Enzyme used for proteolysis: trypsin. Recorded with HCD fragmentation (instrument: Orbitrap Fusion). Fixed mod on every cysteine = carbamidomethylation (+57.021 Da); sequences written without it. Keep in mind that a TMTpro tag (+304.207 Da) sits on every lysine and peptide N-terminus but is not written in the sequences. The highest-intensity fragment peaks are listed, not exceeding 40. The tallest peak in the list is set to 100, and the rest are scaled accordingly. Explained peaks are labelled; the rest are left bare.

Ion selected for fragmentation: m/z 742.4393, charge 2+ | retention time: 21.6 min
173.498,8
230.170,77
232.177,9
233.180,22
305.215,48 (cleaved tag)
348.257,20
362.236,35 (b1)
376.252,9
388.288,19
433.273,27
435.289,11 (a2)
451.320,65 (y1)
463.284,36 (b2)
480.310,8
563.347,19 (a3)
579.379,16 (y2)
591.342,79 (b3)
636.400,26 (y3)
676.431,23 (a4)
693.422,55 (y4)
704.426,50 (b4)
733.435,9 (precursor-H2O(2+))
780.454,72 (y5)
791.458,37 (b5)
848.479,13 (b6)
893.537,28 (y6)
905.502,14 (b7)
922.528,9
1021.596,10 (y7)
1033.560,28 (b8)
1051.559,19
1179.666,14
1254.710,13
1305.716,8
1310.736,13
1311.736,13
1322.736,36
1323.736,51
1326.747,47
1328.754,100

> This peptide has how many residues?
9 residues.

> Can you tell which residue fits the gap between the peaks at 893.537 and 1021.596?
Subtraction gives 128.059, which matches the residue mass of glutamine (Q) (128.059).

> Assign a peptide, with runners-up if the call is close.
1. GTQLSGGQK [0.99]

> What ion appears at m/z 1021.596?
m/z 1021.596 is identified as y7, representing the last 7 residues (QLSGGQK), charge 1+.

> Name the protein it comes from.
Phosphatidylcholine translocator ABCB4 (Abcb4, Q08201), residues 1171 to 1179; number of other genes with the same peptide: 4.